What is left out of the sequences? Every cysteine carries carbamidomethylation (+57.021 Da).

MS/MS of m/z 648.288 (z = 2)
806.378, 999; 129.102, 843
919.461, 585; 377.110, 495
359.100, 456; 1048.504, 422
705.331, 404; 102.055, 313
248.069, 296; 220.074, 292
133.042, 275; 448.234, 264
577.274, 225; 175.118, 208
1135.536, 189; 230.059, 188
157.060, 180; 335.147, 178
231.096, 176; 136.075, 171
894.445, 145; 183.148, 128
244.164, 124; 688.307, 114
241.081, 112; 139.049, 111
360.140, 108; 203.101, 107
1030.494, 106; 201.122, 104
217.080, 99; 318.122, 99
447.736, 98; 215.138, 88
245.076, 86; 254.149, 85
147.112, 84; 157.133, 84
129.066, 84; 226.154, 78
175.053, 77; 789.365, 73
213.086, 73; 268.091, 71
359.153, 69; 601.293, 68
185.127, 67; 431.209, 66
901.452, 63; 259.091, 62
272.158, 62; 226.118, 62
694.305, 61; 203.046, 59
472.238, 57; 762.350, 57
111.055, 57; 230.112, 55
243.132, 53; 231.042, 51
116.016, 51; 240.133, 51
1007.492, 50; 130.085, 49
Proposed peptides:
- CSELTQEICR (99%)
PTMs: only the fixed ones
Molecular formula: C50H86N16O20S2
Theoretical neutral mass: 1294.5646 Da
Order not fixed by the main ion series: none
Fragment ions: y1 +R 175.118, y2 +C 335.147, y3 +I 448.234, y4 +E 577.274, y5 +Q 705.331, y6 +T 806.378, y7 +L 919.461, y8 +E 1048.504, y9 +S 1135.536, b2 +CS 248.069, b3 +E 377.110, y2-NH3 318.122, y3-NH3 431.209, y5-NH3 688.307, y7-H2O 901.452, y8-H2O 1030.494, b2-H2O 230.059, b3-H2O 359.100, a1 133.042, a2 220.074, int LT 215.138, int SE 217.080, int TQ 230.112, int EL 243.132, int TQE 359.153, int ELTQ 472.238, immonium E 102.055

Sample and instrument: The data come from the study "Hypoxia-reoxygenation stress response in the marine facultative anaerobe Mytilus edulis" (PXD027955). This one is from Mytilus edulis. Recorded for this sample: material: digestive gland mitochondria; extract: phosphoprotein enrichment; treatment: hypoxia-reoxygenation (10 min anoxia, 15 min reoxygenation). The digestion used trypsin. Spectrometer: Q Exactive.